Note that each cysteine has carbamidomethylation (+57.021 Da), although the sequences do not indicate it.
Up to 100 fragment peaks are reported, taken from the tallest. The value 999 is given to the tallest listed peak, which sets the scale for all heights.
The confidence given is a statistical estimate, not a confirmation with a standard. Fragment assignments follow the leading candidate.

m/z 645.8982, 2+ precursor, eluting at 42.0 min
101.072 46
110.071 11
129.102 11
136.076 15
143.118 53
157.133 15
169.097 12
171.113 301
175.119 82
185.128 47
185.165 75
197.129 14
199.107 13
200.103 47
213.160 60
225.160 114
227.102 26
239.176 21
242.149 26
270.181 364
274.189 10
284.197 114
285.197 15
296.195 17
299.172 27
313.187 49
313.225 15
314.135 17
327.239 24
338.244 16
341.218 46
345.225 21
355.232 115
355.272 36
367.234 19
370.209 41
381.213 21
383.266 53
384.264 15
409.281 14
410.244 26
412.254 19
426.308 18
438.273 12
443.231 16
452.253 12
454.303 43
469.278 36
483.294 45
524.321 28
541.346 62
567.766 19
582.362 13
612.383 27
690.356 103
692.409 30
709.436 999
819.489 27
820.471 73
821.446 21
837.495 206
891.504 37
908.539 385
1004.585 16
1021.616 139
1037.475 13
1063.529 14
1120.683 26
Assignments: y1 175.119 | y3 345.225 | y5 541.346 | y6 612.383 | y7 709.436 | y8 837.495 | y9 908.539 | y10 1021.616 | y11 1120.683 | b2 171.113 | b3 270.181 | b4 383.266 | b5 454.303 | b6 582.362 | y5-NH3 524.321 | y7-NH3 692.409 | y8-NH3 820.471 | y9-NH3 891.504 | y10-NH3 1004.585 | a2 143.118 | a4 355.272 | a5 426.308 | internal IA-CO 157.133 | internal PA 169.097 | internal IA 185.128 | internal VI-CO 185.165 | internal PV 197.129 | internal AQ 200.103 | internal VI 213.160 | internal AVI 284.197 | internal IAQ 313.187 | internal AVIA 355.232 | internal PVGL 367.234 | internal VIAQ 412.254 | imm Q 101.072
Proposed sequence: VAVIAQPAPVGLR
Posterior probability: 0.99
Formula: C59H103N17O15
Calculated monoisotopic mass: 1289.7820 Da
Precursor error: -0.1 ppm
Intensity explained: 81%
Bonds covered: 9 of 12
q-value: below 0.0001
Organism: Frankia alni
Residues the ladder does not order: V1-A2, P9-V10, G11-L12

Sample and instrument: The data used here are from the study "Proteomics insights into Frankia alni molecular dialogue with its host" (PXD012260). Organism: Frankia alni ACN14a. Recorded for this sample: strain: ACN14a. Proteolytic enzyme: trypsin. Data were collected on Q Exactive.